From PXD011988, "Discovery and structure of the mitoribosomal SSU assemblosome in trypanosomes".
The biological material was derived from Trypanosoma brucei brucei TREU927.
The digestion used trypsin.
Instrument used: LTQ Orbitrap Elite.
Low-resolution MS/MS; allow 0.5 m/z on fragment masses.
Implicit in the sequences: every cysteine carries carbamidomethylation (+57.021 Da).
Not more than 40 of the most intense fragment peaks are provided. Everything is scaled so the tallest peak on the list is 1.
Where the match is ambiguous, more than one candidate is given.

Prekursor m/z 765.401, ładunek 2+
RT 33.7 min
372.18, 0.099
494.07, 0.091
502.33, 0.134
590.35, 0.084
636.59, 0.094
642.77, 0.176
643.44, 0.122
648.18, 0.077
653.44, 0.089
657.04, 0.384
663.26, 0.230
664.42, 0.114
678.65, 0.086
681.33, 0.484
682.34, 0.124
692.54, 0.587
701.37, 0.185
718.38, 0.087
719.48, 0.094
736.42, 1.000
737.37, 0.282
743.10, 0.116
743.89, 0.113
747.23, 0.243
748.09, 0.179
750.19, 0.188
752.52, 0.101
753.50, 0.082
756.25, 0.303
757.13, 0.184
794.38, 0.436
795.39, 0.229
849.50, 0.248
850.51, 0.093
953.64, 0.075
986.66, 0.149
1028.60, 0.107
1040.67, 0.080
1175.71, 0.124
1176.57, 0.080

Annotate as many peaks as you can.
[(502.33, "y4"), (736.42, "y6"), (849.50, "y7"), (986.66, "y8"), (494.07, "y8 2+"), (636.59, "y11 2+"), (372.18, "b3"), (681.33, "b6"), (794.38, "b7"), (1028.60, "b9"), (1175.71, "b10"), (657.04, "b11 2+"), (692.54, "b12 2+"), (718.38, "y6-H2O"), (663.26, "b6-H2O"), (756.25, "prec-H2O 2+"), (664.42, "b6-H2O isotope"), (682.34, "b6 isotope"), (737.37, "y6 isotope"), (795.39, "b7 isotope"), (850.51, "y7 isotope"), (1176.57, "b10 isotope")]

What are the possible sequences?
(-17.03)-QFLATHLPHFHAK (confidence 99%)

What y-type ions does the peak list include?
y4, y6, y7, y8 and y11.

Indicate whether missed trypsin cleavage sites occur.
The peptide contains none.

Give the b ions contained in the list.
b3, b6, b7, b9, b10, b11 and b12.

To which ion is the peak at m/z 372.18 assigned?
m/z 372.18 = b3; the first 3 residues (QFL), charge 1+.